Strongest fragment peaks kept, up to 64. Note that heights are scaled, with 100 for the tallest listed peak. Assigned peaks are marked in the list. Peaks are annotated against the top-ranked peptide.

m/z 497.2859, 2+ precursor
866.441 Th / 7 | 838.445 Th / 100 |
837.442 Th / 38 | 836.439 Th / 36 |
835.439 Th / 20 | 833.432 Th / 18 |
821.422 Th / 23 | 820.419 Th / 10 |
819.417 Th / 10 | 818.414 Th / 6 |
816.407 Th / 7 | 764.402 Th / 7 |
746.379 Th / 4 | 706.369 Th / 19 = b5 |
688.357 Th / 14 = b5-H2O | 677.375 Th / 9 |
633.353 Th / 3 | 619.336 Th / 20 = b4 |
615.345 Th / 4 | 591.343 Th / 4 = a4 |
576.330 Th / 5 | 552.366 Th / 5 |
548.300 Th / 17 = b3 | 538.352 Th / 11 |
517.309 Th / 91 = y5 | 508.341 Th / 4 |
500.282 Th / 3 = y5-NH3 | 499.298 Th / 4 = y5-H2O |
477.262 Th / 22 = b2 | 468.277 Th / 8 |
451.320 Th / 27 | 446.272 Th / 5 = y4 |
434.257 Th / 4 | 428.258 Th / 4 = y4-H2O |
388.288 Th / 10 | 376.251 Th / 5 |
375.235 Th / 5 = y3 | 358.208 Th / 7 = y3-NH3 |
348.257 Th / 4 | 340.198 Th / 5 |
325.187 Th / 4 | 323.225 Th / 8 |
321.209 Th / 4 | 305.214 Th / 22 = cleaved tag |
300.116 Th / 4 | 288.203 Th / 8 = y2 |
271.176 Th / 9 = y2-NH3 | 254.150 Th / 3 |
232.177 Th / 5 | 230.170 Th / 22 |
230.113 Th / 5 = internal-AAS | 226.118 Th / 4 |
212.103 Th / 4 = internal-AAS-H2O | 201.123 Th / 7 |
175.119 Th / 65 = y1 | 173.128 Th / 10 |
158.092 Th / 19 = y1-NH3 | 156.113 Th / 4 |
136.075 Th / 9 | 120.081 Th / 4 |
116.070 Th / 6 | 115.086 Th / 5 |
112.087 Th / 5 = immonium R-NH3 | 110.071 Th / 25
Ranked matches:
#1 (tmtpro)-GDAASLR | 99%
Calculated monoisotopic mass: 992.5575 Da | Mass error: -0.3 ppm | Intensity explained: 41% | Bond coverage: 5 of 6 | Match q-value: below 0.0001 | Organism: Mus musculus | Measured neutral mass: 992.557 Da

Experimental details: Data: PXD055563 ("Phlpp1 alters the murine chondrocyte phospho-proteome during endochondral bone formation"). Sample origin: Mus musculus. Sample details: material: chondrocytes; extract: total protein (unenriched); fraction: 05. The protein sample was treated with trypsin for digestion. The data come from Orbitrap Fusion Lumos.